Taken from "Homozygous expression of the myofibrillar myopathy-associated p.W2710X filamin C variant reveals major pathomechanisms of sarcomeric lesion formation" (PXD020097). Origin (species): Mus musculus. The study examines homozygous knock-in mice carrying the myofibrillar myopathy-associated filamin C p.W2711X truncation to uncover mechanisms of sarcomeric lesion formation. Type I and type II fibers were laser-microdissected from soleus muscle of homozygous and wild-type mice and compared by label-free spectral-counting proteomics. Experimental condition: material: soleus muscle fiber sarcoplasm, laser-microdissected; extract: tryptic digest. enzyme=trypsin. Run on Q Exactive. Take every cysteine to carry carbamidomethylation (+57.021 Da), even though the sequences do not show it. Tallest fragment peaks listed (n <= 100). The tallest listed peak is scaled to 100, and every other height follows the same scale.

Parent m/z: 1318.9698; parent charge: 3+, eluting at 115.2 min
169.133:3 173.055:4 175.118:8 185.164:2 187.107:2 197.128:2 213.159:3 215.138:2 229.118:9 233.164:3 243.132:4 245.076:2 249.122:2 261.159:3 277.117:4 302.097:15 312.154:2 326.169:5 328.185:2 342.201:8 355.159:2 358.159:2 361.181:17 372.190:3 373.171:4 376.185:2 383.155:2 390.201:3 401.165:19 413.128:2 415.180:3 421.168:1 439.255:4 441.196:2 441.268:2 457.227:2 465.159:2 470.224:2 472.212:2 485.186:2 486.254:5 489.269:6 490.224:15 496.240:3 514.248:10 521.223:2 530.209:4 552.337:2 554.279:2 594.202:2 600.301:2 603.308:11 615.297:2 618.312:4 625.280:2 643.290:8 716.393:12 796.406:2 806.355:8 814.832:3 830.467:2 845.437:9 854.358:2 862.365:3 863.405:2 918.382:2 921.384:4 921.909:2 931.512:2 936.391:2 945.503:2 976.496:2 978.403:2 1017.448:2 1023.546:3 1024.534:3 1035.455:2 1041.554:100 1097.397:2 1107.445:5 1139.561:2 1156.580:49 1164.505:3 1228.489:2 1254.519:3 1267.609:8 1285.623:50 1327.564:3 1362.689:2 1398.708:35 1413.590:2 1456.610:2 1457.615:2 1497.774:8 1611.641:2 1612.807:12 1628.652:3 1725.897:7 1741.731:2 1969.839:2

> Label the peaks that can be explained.
PV-CO internal	169.133
b2	173.055
y1	175.118
VI-CO internal	185.164
PV internal	197.128
VI internal	213.159
TL internal	215.138
EV internal	229.118
FL-CO internal	233.164
IE internal	243.132
DE internal	245.076
EF-CO internal	249.122
FL internal	261.159
EF internal	277.117
b3	302.097
DPV internal	312.154
PVE internal	326.169
LDV internal	328.185
EVI internal	342.201
LED internal	358.159
y3	361.181
EFL-H2O internal	372.190
a4	373.171
VEF internal	376.185
b4-H2O	383.155
EFL internal	390.201
b4	401.165
GEFS internal	421.168
PVEL internal	439.255
EDPV internal	441.196
LLDV internal	441.268
DEVI internal	457.227
EYDG internal	465.159
y4-H2O	472.212
a5	486.254
LVEF internal	489.269
y4	490.224
b5-H2O	496.240
b5	514.248
IEYD internal	521.223
PVELI internal	552.337
y5	603.308
a6	615.297
b6-H2O	625.280
b6	643.290
y6	716.393
b7	806.355
y7	845.437
b8	921.384
b9	978.403
y9-H2O	1023.546
y9-NH3	1024.534
y9	1041.554
b10	1107.445
y10-NH3	1139.561
y10	1156.580
b11	1254.519
y11-H2O	1267.609
y11	1285.623
y12	1398.708
y13	1497.774
y14	1612.807
b15	1628.652
y15	1725.897
b16	1741.731
b18	1969.839

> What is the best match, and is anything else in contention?
GDEVIEYDGEFSADTLVEFLLDVLEDPVELIEGER (high, 99%)

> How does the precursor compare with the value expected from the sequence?
Calculated m/z 1318.9684 implies an error of +1.1 ppm.